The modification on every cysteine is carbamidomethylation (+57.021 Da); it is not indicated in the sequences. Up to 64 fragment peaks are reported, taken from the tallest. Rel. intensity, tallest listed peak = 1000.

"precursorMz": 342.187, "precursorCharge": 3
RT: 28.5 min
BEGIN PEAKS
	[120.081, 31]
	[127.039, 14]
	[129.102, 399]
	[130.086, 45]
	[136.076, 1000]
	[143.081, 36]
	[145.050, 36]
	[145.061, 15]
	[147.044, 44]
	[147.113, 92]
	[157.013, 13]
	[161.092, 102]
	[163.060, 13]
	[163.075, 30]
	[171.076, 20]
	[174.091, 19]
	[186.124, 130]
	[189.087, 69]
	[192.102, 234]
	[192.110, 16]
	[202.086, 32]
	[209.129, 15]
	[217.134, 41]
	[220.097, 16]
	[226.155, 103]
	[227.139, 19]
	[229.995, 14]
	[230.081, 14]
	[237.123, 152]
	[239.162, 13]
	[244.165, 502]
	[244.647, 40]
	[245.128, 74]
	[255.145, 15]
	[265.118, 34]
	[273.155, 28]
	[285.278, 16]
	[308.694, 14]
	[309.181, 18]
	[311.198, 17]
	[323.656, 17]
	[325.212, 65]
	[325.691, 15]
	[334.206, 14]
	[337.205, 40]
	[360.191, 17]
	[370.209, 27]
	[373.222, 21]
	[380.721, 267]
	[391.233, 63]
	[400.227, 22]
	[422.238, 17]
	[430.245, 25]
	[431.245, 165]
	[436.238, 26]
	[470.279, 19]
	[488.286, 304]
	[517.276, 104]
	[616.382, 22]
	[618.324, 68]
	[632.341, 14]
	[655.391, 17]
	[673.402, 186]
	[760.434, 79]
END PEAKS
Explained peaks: 147.113 y_1 | 244.165 y_2 | 391.233 y_3 | 488.286 y_4 | 244.647 y_4²⁺ | 616.382 y_5 | 308.694 y_5²⁺ | 673.402 y_6 | 337.205 y_6²⁺ | 760.434 y_7 | 380.721 y_7²⁺ | 431.245 y_8²⁺ | 265.118 b_2 | 129.102 y_1-H2O | 130.086 y_1-NH3 | 226.155 y_2-H2O | 227.139 y_2-NH3 | 373.222 y_3-H2O | 470.279 y_4-H2O | 422.238 y_8-H2O²⁺ | 237.123 a_2 | 145.061 int. SG | 161.092 int. TS-CO | 171.076 int. TS-H2O | 186.124 int. GK | 189.087 int. TS | 217.134 int. PF-CO | 245.128 int. PF | 255.145 int. SGK-H2O | 273.155 int. SGK | 370.209 int. SGKP | 430.245 int. GKPF | 120.081 F immonium | 136.076 Y immonium
Shortlist:
- YTSGKPFPK (prob. 0.99)
Modified residues: none
Chemical formula: C49H73N11O13
Theoretical neutral mass: 1023.5389 Da
Backbone bonds with an ion: 8 of 8
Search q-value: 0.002
Protein match: Secreted aspartic protease 5 (SAP5, P43094)
Position in protein: 361-369
Termini: one end was not made by the enzyme
Order not shown by the fragments: none

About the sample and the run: The sample is from Candida albicans. Proteomic identification of proteins carried by extracellular vesicles isolated from 48-h biofilms of Candida albicans, used to study the vesicles' roles in caspofungin tolerance, biofilm detachment and proteolytic activity. The deposited run covers vesicles from strain SC5314. Conditions of this sample: strain: SC5314; material: biofilm-derived extracellular vesicles; medium: RPMI 1640 with HEPES; time: 48 h biofilm growth. The peptides result from digestion with trypsin. The measurements were made on Q Exactive HF.